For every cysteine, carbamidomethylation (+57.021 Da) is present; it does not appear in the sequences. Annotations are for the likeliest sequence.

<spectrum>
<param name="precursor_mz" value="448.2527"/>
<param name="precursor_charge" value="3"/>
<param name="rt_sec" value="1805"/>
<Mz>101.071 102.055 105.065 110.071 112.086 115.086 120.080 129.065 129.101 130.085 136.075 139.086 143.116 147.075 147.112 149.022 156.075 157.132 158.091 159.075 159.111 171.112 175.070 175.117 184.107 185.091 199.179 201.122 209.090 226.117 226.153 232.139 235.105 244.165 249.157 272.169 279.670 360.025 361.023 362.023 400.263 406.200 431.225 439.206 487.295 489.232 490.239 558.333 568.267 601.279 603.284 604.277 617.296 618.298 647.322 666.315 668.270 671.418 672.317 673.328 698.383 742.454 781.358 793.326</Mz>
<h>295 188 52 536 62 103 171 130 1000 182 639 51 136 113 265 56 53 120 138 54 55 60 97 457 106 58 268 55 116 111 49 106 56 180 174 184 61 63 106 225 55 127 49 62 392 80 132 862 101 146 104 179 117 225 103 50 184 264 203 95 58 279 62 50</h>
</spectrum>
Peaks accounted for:
  175.12 y1
  272.17 y2
  400.26 y3
  487.30 y4
  558.33 y5
  279.67 y5^2
  671.42 y6
  742.45 y7
  672.32 b7
  158.09 y1-17
  226.12 b2-17
  112.09 immonium R-17
ID: NKDGSVAIASKPR
Match confidence: firm
Alternative assignments: none found
Elemental formula: C56H99N19O19
Calculated mass: 1341.7365 Da
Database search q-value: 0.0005
Taxon: Mus musculus

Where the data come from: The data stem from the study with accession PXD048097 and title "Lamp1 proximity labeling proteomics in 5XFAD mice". Taxon: Mus musculus. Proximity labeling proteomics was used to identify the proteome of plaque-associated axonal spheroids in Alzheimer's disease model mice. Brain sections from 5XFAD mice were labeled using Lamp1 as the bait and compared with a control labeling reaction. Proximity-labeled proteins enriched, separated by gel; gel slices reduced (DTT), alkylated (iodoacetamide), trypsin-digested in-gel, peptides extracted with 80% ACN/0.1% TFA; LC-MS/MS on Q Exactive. Conditions of this sample: treatment: proximity labeling with Lamp1 bait. The protease here was trypsin. MS instrument: Q Exactive | fragmentation: HCD.